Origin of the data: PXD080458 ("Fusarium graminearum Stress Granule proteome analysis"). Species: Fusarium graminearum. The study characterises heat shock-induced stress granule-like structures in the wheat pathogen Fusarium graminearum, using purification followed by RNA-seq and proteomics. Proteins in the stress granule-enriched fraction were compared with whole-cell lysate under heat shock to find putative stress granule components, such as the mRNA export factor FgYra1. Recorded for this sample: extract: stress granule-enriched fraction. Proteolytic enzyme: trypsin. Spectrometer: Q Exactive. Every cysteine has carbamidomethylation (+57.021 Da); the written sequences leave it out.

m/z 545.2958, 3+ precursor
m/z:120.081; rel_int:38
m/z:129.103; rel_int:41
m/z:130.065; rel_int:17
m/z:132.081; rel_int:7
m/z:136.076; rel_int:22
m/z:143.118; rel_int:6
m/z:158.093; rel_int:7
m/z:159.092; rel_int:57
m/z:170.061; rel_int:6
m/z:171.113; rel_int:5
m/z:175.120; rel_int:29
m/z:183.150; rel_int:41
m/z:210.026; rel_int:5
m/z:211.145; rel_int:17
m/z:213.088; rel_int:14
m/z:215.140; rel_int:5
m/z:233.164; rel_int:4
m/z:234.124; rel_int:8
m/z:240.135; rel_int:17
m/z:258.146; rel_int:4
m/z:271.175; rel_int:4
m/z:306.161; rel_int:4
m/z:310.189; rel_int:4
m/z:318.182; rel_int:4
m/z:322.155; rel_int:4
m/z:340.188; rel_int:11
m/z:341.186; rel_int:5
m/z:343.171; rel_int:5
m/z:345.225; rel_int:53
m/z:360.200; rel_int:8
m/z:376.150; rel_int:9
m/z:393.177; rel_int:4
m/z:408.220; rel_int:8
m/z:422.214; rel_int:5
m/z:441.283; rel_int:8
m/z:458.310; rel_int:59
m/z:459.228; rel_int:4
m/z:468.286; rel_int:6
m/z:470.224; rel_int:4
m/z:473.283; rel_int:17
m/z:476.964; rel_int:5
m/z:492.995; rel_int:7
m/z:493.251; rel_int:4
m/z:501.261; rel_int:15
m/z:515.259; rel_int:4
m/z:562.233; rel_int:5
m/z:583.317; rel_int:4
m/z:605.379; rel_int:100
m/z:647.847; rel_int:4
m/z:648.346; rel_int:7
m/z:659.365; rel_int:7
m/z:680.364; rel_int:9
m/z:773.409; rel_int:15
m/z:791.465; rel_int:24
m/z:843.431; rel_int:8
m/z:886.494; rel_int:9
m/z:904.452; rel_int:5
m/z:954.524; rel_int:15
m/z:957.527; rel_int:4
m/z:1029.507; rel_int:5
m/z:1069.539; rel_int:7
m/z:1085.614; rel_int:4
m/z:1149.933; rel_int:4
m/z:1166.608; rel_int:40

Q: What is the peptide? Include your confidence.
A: PLEKPDYWFLGIR
Confidence: very high, 99%

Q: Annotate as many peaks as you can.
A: 175.120 (y1); 345.225 (y3); 458.310 (y4); 605.379 (y5); 791.465 (y6); 954.524 (y7); 1166.608 (y9); 647.847 (y10++); 211.145 (b2); 340.188 (b3); 468.286 (b4); 680.364 (b6); 843.431 (b7); 422.214 (b7++); 1029.507 (b8); 515.259 (b8++); 158.093 (y1-NH3); 271.175 (y2-NH3); 441.283 (y4-NH3); 183.150 (a2); 143.118 (internal LG-CO); 171.113 (internal LG); 213.088 (internal PD); 240.135 (internal EK-H2O); 258.146 (internal EK); 318.182 (internal FLG); 341.186 (internal KPD); 376.150 (internal PDY); 470.224 (internal EKPD); 562.233 (internal PDYW); 120.081 (F immonium); 136.076 (Y immonium); 159.092 (W immonium)